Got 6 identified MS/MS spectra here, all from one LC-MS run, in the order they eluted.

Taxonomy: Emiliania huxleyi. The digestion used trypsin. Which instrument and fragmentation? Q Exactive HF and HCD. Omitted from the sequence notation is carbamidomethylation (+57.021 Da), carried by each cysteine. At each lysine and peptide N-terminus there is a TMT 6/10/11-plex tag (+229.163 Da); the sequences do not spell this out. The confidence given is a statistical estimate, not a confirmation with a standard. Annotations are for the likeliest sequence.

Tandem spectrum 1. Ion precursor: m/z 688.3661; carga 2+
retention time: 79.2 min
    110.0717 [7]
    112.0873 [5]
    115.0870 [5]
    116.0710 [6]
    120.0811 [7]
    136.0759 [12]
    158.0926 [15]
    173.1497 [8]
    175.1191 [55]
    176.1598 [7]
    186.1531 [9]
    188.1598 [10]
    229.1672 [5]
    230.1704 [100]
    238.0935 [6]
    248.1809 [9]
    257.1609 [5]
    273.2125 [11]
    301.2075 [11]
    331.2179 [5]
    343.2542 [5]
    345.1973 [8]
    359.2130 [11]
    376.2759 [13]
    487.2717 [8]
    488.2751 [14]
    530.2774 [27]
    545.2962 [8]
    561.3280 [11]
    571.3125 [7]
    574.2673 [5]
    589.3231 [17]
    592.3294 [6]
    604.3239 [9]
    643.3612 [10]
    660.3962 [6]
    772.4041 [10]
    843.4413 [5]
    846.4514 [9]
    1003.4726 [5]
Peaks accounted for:
175.1191  y1
604.3239  y5
846.4514  y7
301.2075  b1
530.2774  b3
643.3612  b4
772.4041  b5
843.4413  b6
1003.4726  b7
158.0926  y1-NH3
257.1609  y2-NH3
273.2125  a1
112.0873  imm(R-NH3)
230.1704  tag ion
Match: ANDIEACVVR
Estimated confidence: very high
Calculated monoisotopic mass: 1374.7128 Da
Mass error: +3.5 ppm
Neutral mass: 1374.718 Da

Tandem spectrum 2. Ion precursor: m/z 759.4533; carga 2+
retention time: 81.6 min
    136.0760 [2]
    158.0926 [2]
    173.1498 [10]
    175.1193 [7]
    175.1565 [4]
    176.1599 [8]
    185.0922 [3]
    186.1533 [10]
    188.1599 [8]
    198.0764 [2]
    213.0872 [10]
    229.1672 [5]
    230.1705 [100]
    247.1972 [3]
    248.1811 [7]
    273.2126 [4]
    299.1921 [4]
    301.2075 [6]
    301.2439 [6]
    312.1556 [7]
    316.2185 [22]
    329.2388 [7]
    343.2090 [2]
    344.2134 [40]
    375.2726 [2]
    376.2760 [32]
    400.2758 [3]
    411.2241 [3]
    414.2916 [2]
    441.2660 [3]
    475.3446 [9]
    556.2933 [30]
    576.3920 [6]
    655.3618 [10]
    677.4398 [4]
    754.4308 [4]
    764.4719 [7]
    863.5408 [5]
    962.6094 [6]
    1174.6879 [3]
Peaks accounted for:
376.2760  y1
475.3446  y2
576.3920  y3
677.4398  y4
764.4719  y5
863.5408  y6
962.6094  y7
1174.6879  y9
344.2134  b1
441.2660  b2
556.2933  b3
655.3618  b4
754.4308  b5
316.2185  a1
185.0922  int. PD-CO
213.0872  int. PD
312.1556  int. PDV
411.2241  int. PDVV
230.1705  tag ion
Match: NPDVVSTTVK
Estimated confidence: very high
Calculated monoisotopic mass: 1516.8867 Da
Mass error: +3.6 ppm
Neutral mass: 1516.892 Da

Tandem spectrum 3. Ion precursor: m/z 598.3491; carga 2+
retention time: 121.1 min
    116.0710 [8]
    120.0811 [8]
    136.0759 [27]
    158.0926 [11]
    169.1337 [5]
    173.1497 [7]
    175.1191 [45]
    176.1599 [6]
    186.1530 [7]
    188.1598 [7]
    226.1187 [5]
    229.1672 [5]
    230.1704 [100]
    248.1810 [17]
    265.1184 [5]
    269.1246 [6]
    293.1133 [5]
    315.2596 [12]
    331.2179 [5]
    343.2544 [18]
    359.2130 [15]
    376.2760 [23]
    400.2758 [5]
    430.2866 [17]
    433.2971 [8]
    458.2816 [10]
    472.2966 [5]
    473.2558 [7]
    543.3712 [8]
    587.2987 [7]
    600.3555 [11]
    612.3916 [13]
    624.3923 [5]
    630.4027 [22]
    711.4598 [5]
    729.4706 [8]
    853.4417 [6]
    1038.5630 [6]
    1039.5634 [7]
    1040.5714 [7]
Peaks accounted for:
175.1191  y1
853.4417  y7
343.2544  b1
430.2866  b2
543.3712  b3
630.4027  b4
729.4706  b5
158.0926  y1-NH3
612.3916  b4-H2O
711.4598  b5-H2O
315.2596  a1
136.0759  imm(Y)
230.1704  tag ion
Match: LSLSVYER
Estimated confidence: very high
Calculated monoisotopic mass: 1194.6811 Da
Mass error: +2.1 ppm
Neutral mass: 1194.684 Da

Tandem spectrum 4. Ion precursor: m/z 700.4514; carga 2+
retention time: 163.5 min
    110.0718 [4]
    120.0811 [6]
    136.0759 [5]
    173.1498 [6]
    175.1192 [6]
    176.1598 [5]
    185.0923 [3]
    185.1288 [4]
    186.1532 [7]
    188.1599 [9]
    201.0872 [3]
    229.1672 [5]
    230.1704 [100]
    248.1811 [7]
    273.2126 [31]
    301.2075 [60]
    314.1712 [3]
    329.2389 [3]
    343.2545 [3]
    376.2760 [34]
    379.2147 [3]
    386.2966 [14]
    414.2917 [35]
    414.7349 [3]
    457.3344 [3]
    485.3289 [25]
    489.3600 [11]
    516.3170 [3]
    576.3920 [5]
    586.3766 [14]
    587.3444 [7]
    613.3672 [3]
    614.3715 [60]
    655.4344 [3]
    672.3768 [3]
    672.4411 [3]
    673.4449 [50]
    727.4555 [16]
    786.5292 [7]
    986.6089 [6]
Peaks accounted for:
376.2760  y1
489.3600  y2
576.3920  y3
673.4449  y4
786.5292  y5
986.6089  y7
301.2075  b1
414.2917  b2
485.3289  b3
614.3715  b4
727.4555  b5
655.4344  y4-H2O
273.2126  a1
386.2966  a2
457.3344  a3
586.3766  a4
185.0923  int. PS
185.1288  int. IA
201.0872  int. AE
314.1712  int. IAE
230.1704  tag ion
Match: AIAELPSLK
Estimated confidence: very high
Calculated monoisotopic mass: 1398.8852 Da
Mass error: +2.2 ppm
Neutral mass: 1398.888 Da

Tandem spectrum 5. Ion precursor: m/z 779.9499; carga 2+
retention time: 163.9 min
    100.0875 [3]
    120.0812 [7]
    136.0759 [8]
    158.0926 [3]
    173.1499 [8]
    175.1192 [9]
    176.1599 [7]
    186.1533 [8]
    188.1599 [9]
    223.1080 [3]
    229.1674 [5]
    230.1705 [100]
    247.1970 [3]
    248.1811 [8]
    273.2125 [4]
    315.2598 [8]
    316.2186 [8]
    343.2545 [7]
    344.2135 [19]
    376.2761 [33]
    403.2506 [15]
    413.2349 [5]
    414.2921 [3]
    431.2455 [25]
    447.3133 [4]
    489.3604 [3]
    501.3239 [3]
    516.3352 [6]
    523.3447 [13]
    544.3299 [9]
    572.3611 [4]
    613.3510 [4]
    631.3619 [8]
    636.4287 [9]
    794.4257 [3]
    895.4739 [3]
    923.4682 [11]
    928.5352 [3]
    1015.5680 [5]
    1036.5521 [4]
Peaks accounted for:
376.2761  y1
523.3447  y2
636.4287  y3
928.5352  y5
1015.5680  y6
344.2135  b1
431.2455  b2
544.3299  b3
631.3619  b4
794.4257  b5
923.4682  b6
1036.5521  b7
413.2349  b2-H2O
613.3510  b4-H2O
316.2186  a1
403.2506  a2
516.3352  a3
895.4739  a6
120.0812  imm(F)
136.0759  imm(Y)
230.1705  tag ion
Match: NSISYELFK
Estimated confidence: very high
Calculated monoisotopic mass: 1557.8808 Da
Mass error: +2.8 ppm
Neutral mass: 1557.885 Da

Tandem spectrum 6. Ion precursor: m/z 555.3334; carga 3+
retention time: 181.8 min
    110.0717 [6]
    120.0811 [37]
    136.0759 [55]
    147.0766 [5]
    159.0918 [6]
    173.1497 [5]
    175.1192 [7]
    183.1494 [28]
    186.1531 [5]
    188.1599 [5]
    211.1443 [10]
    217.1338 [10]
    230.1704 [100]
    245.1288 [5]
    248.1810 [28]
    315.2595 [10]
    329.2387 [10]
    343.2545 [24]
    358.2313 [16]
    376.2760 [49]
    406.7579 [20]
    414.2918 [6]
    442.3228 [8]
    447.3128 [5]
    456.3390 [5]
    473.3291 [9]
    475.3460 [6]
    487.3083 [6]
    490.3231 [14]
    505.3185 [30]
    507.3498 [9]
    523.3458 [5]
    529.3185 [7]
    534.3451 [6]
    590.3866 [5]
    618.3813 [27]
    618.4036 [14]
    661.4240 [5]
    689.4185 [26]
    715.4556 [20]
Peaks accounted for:
376.2760  y1
505.3185  y2
618.4036  y3
715.4556  y4
358.2313  y4²⁺
406.7579  y5²⁺
343.2545  b1
490.3231  b2
618.3813  b3
689.4185  b4
487.3083  y2-H2O
315.2595  a1
590.3866  a3
661.4240  a4
183.1494  int. PL-CO
211.1443  int. PL
120.0811  imm(F)
136.0759  imm(Y)
230.1704  tag ion
Match: LFQAYPPLEK
Estimated confidence: very high
Calculated monoisotopic mass: 1662.9751 Da
Mass error: +2.0 ppm
Neutral mass: 1662.978 Da